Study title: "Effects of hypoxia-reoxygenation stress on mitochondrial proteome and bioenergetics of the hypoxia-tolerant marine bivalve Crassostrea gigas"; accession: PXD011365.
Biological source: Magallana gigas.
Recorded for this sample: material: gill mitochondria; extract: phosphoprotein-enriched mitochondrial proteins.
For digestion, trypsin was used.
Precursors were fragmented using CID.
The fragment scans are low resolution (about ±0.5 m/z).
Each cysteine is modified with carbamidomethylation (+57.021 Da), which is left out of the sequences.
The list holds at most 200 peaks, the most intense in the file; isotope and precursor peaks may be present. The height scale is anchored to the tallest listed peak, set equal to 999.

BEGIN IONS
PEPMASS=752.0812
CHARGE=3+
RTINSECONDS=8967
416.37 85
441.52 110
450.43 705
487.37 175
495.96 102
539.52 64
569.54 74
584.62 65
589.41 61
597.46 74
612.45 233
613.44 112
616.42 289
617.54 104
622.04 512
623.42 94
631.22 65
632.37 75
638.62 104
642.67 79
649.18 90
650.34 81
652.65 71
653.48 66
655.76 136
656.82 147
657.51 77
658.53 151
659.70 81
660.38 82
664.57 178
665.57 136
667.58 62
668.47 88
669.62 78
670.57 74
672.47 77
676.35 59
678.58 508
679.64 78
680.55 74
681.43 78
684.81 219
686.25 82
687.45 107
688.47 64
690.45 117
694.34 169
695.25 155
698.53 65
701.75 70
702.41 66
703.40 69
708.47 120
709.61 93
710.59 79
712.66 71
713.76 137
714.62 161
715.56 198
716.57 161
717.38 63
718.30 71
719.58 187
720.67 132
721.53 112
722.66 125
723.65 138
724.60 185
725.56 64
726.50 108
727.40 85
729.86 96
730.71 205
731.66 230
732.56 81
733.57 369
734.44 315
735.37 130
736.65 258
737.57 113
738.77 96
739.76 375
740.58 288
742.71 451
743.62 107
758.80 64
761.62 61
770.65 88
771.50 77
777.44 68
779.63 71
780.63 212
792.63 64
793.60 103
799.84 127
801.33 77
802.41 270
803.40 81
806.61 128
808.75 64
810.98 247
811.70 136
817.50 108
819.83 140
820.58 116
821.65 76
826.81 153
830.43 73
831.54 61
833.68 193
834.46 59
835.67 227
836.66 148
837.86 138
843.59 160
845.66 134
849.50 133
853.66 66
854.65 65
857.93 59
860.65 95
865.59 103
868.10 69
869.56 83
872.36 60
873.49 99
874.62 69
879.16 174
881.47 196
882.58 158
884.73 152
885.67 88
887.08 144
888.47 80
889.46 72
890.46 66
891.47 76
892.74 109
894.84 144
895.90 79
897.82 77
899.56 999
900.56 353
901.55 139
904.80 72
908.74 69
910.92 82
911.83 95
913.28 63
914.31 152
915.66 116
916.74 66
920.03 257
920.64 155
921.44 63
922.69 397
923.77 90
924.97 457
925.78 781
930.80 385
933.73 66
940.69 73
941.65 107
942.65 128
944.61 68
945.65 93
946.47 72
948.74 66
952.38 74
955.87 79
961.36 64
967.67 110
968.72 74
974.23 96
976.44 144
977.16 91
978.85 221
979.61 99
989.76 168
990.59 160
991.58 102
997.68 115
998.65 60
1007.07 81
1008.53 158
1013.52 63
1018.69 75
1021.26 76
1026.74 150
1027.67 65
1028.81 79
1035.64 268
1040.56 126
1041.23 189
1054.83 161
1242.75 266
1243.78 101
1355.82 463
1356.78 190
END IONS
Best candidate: ALLLSSEDLGKDLPSVEALQR (confidence 99%)
Modifications: none
Molecular formula: C98H168N26O34
Cleavages seen: 12 of 20
Order taken from the database: A1-L2, E7-L9, G10-D12, L19-R21
Fragment matches: y8+ (899.56), y8++ (450.43), b12++ (622.04), b13++ (678.58), b13+ (1355.82), y17++ (922.69), y8+ iso1 (900.56), y5+ (616.42), y7+ (802.41), y19++ (1035.64), b12+ (1242.75), b18++ (920.03), y15++ (835.67), y6+ (715.56), b13+ iso1 (1356.78), y4+ (487.37), y16++ (879.16), b17++ (884.73), b9+ (942.65), y5+ iso1 (617.54), b12+ iso1 (1243.78), b15++ (770.65), y3+ (416.37), y7+ iso1 (803.40)